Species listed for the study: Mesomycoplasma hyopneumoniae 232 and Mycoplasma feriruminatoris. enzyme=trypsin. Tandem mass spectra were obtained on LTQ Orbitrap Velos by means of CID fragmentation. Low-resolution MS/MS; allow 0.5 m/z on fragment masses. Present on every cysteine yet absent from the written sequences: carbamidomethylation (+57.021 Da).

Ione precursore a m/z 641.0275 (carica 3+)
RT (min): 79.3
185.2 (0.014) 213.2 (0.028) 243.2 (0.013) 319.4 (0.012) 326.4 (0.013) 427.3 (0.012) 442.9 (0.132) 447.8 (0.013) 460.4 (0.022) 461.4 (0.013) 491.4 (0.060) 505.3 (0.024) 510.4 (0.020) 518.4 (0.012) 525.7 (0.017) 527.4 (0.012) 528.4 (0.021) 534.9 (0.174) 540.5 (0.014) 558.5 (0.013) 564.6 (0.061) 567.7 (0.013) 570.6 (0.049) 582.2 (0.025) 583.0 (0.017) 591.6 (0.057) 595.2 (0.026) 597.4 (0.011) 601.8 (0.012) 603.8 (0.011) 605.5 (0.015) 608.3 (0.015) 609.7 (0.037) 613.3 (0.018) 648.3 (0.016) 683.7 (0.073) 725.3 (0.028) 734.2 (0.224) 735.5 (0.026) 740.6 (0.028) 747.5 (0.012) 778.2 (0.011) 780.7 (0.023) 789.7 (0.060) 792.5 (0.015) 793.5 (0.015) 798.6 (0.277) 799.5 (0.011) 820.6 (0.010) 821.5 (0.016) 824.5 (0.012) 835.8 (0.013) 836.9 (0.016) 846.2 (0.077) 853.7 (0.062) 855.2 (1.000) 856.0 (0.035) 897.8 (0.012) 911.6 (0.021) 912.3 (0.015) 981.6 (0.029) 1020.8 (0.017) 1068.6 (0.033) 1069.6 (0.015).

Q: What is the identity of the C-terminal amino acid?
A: Lysine [K].

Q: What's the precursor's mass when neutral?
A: 1920.061 Da, from (m/z − 1.00728) × 3.

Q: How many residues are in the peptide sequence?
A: A total of 18 residues.

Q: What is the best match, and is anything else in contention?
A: VIIETALLSPHEIADATK (secure)

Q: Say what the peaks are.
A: b2 at 213.2 | y8 2+ at 442.9 | y9 2+ at 491.4 | y5 at 505.3 | a5 at 528.4 | y10 2+ at 534.9 | y11 2+ at 591.6 | y13 2+ at 683.7 | y14 2+ at 734.2 | b14-H2O 2+ at 735.5 | b7 at 740.6 | y15-H2O 2+ at 789.7 | y15 2+ at 798.6 | y16-H2O 2+ at 846.2 | b8 at 853.7 | y16 2+ at 855.2 | y17 2+ at 911.6 | y9 at 981.6 | y10 at 1068.6 | y10 isotope at 1069.6

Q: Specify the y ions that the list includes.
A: y5, y8, y9, y10, y11, y13, y14, y15, y16 and y17.

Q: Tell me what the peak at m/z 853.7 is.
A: mz=853.7; ion=b8; description=the first 8 residues (VIIETALL), charge 1+